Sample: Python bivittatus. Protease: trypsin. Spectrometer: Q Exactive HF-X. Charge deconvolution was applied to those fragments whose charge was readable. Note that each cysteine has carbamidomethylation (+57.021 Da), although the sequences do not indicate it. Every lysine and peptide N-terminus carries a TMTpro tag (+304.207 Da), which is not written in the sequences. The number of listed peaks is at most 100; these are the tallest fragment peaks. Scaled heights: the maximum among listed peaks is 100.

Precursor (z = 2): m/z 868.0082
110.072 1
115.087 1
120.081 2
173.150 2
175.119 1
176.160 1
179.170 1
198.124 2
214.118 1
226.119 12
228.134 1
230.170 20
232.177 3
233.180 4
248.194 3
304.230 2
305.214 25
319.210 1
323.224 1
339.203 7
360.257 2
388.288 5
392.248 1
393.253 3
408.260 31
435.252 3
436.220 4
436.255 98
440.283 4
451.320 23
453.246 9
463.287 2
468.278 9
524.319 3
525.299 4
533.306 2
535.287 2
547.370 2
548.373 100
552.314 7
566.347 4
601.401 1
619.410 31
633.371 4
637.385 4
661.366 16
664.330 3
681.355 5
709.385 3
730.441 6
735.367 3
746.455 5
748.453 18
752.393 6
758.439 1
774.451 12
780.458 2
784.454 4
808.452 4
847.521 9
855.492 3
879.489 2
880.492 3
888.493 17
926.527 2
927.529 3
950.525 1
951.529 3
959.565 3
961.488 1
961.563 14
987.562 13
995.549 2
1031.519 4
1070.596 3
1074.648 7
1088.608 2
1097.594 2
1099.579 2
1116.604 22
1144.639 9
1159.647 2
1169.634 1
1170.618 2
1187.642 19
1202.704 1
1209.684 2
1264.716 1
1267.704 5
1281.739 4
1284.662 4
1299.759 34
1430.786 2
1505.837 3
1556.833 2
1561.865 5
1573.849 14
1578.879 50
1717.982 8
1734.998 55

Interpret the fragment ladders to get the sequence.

Neutral precursor mass: 1734.002 Da, from m/z 868.0082 at charge 2+.

y series from the C-terminal end, starting value H2O + H+ (19.018):
y1 451.320: +432.302 = K(+304.21)
y2 548.373: +97.053 = P
y3 619.410: +71.037 = A
y4 748.453: +129.043 = E
y5 847.521: +99.068 = V
y6 961.563: +114.042 = N
y7 1074.648: +113.085 = L/I
y8 1202.704: +128.056 = Q
y9 1299.759: +97.055 = P
From the final y ion to the full peptide (MH+): 435.25 = M with the terminal +304.21

b ladder, starting at 1.007 for a proton, read from the N-terminus:
b1 436.255: +435.248 = M with the terminal +304.21
b2 533.306: +97.051 = P
b3 661.366: +128.060 = Q
b4 774.451: +113.085 = L/I
b5 888.493: +114.042 = N
b6 987.562: +99.069 = V
b7 1116.604: +129.042 = E
b8 1187.642: +71.038 = A
The gap from the last b ion to the whole peptide (MH+, less water) is 529.36, which corresponds to possibly K(+304.21) + P (order not shown)

So the match is MPQLNVEAPK, and its mass works out to 1734.000 Da. The masses do not tell L from I, so that choice is not read from the ladders.

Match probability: 99%
Fragment annotation: 198.124 = int(PQ-CO), 214.118 = int(NV), 226.119 = int(PQ), 228.134 = int(LN), 305.214 = whole tag, 339.203 = int(PQL), 408.260 = a1, 436.255 = b1, 451.320 = y1, 453.246 = int(PQLN), 533.306 = b2, 548.373 = y2, 552.314 = int(PQLNV), 601.401 = y3-H2O, 619.410 = y3, 633.371 = a3, 661.366 = b3, 681.355 = int(PQLNVE), 730.441 = y4-H2O, 746.455 = a4, 748.453 = y4, 774.451 = b4, 847.521 = y5, 888.493 = b5, 959.565 = a6, 961.563 = y6, 987.562 = b6, 1074.648 = y7, 1088.608 = a7, 1099.579 = b7-NH3, 1116.604 = b7, 1159.647 = a8, 1169.634 = b8-H2O, 1170.618 = b8-NH3, 1187.642 = b8, 1202.704 = y8, 1281.739 = y9-H2O, 1299.759 = y9, 1734.998 = p